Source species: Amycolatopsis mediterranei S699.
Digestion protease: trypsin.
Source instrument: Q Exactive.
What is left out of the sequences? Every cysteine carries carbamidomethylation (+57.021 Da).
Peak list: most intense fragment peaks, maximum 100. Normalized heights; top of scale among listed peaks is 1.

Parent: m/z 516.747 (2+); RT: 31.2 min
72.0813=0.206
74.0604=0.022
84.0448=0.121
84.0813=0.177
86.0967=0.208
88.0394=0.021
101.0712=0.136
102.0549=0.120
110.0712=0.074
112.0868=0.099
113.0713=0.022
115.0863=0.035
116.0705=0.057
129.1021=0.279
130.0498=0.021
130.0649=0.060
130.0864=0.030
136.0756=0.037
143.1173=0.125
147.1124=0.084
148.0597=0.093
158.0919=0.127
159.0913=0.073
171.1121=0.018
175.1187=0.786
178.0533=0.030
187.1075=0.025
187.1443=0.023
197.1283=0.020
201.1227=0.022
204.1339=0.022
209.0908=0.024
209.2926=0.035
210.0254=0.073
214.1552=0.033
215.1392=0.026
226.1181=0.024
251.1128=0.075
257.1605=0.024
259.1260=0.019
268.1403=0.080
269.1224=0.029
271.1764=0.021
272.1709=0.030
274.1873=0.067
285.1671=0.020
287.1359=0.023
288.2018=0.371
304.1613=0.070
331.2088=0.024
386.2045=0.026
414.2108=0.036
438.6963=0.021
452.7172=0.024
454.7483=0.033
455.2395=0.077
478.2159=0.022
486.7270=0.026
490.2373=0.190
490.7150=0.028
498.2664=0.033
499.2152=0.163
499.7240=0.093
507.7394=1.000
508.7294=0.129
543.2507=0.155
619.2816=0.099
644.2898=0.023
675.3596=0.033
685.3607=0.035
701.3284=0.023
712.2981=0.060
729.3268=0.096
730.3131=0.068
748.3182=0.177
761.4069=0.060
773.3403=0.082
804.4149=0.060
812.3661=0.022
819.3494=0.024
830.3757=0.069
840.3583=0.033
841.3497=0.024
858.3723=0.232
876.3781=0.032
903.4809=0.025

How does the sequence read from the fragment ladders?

The precursor at m/z 516.747, charge 2+, has a neutral mass of 1031.479 Da.

y series, read from the C-terminus, beginning at water plus a proton (19.018):
y1 175.1187: +156.1009 = R
y2 304.1613: +129.0426 = E
y3 490.2373: +186.0760 = W
y4 619.2816: +129.0443 = E
y5 748.3182: +129.0366 = E
Delta mass, final y ion to intact peptide (MH+): 284.17 = maybe Q + R; order not shown

Starting from a proton (1.007), the b series reads from the N-terminus:
b2 285.1671: +284.1598 = maybe Q + R; order not shown
b3 414.2108: +129.0437 = E
b4 543.2507: +129.0399 = E
b5 729.3268: +186.0761 = W
b6 858.3723: +129.0455 = E
Final b -> MH+ less water: 156.10 = R

That gives [284.1598 Da]EEWER; these steps do not settle the rest.

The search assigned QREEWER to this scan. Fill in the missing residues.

Gap 284.1598 -> QR (284.160)
Whole peptide: calculated 1031.478 Da, measured 1031.479.

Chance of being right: 99%
Peak annotations: 507.7394 -> parent-H2O++ | 175.1187 -> y1 | 858.3723 -> b6 | 490.2373 -> y3 | 748.3182 -> y5 | 543.2507 -> b4 | 101.0712 -> a1 | 158.0919 -> y1-NH3 | 84.0448 -> Imm-E-H2O | 102.0549 -> Imm-E | 619.2816 -> y4 | 112.0868 -> Imm-R-NH3 | 729.3268 -> b5 | 268.1403 -> b2-NH3 | 159.0913 -> Imm-W | 304.1613 -> y2 | 830.3757 -> a6 | 730.3131 -> y5-H2O | 712.2981 -> b5-NH3 | 414.2108 -> b3 | 840.3583 -> b6-H2O | 841.3497 -> b6-NH3 | 452.7172 -> y6++ | 287.1359 -> y2-NH3 | 285.1671 -> b2